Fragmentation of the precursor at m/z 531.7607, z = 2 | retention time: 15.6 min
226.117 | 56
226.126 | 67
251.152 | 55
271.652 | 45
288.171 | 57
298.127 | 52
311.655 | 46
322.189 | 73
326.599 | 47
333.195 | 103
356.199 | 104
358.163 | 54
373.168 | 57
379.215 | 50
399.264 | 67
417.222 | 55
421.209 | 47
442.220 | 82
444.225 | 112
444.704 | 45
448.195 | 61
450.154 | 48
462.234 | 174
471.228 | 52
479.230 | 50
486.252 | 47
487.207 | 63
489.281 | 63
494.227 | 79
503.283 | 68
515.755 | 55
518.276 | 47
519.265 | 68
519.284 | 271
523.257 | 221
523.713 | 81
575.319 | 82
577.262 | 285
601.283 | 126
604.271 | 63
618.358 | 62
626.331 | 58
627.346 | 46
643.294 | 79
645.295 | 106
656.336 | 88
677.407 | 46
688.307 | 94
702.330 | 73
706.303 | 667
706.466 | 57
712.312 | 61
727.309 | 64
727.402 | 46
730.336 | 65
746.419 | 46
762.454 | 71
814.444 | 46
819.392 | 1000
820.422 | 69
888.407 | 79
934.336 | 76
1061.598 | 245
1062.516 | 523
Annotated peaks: 333.195 (y2 +WK), 462.234 (y3 +E), 577.262 (y4 +D), 706.303 (y5 +E), 819.392 (y6 +I), 486.252 (b4), 601.283 (b5 +D), 730.336 (b6 +E), 444.225 (y3-H2O), 688.307 (y5-H2O), 226.117 (b2-H2O), 712.312 (b6-H2O), 702.330 (a6), 1062.516 (p), 358.163 (int(IED)), 487.207 (int(IEDE))
Peptide: DKIEDEWK
Match confidence: very high, 99%
Chemical formula: C47H71N11O17 | Monoisotopic mass: 1061.5029 Da | Mass error: +3.7 ppm | Bond coverage: 5 of 7 | Specificity: one end was not made by the enzyme | Order taken from the database: D1-K2, W7-K8

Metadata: Digest: trypsin. Spectrometer: timsTOF Pro.